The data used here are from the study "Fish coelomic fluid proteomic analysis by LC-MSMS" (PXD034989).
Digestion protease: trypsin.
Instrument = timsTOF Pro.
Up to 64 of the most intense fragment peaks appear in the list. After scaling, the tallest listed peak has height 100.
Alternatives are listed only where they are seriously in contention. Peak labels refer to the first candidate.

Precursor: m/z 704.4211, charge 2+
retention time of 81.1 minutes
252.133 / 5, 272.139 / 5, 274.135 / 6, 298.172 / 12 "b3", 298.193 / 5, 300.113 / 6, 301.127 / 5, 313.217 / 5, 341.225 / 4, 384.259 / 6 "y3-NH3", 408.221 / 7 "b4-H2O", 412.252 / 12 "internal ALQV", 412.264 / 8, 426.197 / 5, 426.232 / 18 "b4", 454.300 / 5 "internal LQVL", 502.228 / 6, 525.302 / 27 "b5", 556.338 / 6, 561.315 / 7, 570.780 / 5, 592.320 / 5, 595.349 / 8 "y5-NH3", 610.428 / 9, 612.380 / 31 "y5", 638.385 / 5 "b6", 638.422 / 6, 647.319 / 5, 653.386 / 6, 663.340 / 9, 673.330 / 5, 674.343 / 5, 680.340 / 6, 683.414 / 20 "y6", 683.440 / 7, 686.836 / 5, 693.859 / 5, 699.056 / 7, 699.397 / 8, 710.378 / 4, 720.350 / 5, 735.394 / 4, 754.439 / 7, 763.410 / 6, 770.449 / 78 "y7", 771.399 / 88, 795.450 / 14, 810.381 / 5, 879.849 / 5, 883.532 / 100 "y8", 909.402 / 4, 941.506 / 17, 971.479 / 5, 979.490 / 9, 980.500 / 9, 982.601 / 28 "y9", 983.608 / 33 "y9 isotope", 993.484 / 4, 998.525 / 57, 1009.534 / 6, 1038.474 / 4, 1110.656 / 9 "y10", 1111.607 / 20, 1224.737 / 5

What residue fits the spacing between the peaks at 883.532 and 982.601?
The spacing of 99.069 matches valine (V), whose residue mass is 99.068.

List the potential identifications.
* [Acetyl]-AALQVLSAPNLLR (very high, 99%)

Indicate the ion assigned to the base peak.
The peak at m/z 883.532 is y8: the last 8 residues (LSAPNLLR), charge 1+.